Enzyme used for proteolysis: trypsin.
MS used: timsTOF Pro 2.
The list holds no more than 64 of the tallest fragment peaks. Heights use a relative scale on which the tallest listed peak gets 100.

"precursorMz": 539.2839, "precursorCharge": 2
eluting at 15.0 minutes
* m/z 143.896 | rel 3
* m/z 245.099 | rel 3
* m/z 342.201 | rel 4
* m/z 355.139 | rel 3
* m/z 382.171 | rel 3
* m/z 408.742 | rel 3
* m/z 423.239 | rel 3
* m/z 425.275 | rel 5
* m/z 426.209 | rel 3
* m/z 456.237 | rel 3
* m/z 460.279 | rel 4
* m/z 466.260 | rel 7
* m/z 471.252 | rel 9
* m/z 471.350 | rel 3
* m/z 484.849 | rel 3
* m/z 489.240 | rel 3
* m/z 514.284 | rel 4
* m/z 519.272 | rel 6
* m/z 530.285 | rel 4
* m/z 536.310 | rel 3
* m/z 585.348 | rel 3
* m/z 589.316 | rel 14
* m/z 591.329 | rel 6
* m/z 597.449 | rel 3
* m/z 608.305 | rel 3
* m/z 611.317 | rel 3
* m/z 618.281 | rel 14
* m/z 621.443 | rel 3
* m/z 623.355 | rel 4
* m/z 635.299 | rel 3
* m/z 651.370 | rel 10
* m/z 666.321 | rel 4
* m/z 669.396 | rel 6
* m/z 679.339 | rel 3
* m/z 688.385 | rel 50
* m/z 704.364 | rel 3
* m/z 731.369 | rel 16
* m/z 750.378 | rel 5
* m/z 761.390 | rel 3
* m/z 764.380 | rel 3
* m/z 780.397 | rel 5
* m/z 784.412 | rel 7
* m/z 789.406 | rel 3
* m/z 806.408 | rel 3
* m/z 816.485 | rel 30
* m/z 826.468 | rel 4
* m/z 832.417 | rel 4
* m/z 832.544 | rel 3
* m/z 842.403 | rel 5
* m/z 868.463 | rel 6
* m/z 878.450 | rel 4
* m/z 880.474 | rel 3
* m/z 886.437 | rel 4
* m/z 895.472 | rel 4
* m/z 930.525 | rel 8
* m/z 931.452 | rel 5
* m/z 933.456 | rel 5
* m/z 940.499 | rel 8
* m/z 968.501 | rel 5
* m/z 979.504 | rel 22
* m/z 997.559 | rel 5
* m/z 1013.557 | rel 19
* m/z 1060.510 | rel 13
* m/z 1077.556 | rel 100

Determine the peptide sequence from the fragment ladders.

The precursor sits at m/z 539.2839 with charge 2+, so the neutral mass is 1076.553 Da.

y series, reading in from the C-terminus, initial value water plus a proton (19.018):
y ion 460.279: +441.261 = a gap, not read here
y ion 589.316: +129.037 = E
y ion 688.385: +99.069 = V
y ion 816.485: +128.100 = K
y ion 930.525: +114.040 = N
The gap from the last y ion to the whole peptide (MH+) is 147.04, which corresponds to M(+15.99)

b ladder (N-terminus first), start = proton (1.007):
b ion 489.240: +488.233 = a gap, not read here
b ion 618.281: +129.041 = E
b ion 731.369: +113.088 = L/I
b ion 931.452: +200.083 = a gap that may be A + E (this step gives no order)
MH+ minus water minus the last b ion: 128.10 = K

Result: M[Oxidation]NKVEL(200.083 Da)K, incomplete where a mass is shown. Each L may be isoleucine.

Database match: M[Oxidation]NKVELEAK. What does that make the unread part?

200.083 = EA (calculated 200.080)
The whole peptide comes to 1076.554 Da, against 1076.553 measured.

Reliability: very strong
Peak labels:
- precursor, 1077.56
- y6, 688.39
- y7, 816.49
- b6, 731.37
- y5, 589.32
- b5, 618.28
- internal NKVE, 471.25
- y8, 930.53
- b8, 931.45
- b7-18, 842.40
- y4, 460.28
- precursor-18^2, 530.29
- internal VEL, 342.20
- b4, 489.24
- y7^2, 408.74